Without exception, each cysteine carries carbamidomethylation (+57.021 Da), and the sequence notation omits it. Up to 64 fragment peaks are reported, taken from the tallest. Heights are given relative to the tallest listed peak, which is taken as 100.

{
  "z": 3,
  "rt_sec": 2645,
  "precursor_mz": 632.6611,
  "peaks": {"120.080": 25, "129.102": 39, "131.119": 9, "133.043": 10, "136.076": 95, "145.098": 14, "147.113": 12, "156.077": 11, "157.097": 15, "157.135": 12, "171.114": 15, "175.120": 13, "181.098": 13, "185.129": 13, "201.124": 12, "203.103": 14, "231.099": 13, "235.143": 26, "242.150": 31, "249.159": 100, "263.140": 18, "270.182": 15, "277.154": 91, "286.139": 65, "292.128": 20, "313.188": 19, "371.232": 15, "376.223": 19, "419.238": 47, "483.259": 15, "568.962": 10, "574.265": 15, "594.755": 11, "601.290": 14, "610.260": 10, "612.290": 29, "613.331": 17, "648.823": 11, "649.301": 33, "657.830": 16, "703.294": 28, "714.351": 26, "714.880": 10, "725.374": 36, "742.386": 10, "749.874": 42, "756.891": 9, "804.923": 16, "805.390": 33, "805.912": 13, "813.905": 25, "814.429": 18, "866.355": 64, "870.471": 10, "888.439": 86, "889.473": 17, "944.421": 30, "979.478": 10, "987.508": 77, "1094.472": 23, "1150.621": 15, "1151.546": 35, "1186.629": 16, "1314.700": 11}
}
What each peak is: [(175.12, "y1+ +R"), (419.24, "y3+ +PF"), (613.33, "y5+ +GH"), (742.39, "y6+ +E"), (944.42, "y8+ +SD"), (657.83, "y10++ +QK(+114.04)"), (714.35, "y11++ +I"), (749.87, "y12++ +A"), (813.91, "y13++ +Q"), (870.47, "y14++ +I"), (157.10, "b2+ +GV"), (270.18, "b3+ +I"), (648.82, "y10-H2O++"), (649.30, "y10-NH3++"), (804.92, "y13-H2O++"), (805.39, "y13-NH3++"), (129.10, "a2+"), (313.19, "int(IQA)"), (120.08, "imm F")]
Ranking:
* GVIQAIQK(+114.04)SDEGHPFR, very high
Modifications: a diglycine remnant of ubiquitin on K8 | Elemental formula: C82H130N26O26 | Monoisotopic mass: 1894.9650 Da | Backbone bonds with an ion: 10 of 15 | From protein: Reticulon-4 (RTN4, Q9NQC3) | Organism: Homo sapiens

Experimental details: Sample from Homo sapiens. Conditions of this sample: material: kidney cells; treatment: proteasome inhibitor MG132; dose: 1 mM; time: 16 hours; medium: SILAC DMEM with 10% dialyzed fetal bovine serum; extract: K-ε-GG ubiquitin remnant peptide enrichment; method: SILAC (heavy Arg10/Lys6 vs light), Orbitrap Elite; silac mix: ASB11 overexpression (heavy) vs empty vector (light). Enzyme: trypsin. Ions fragmented via HCD.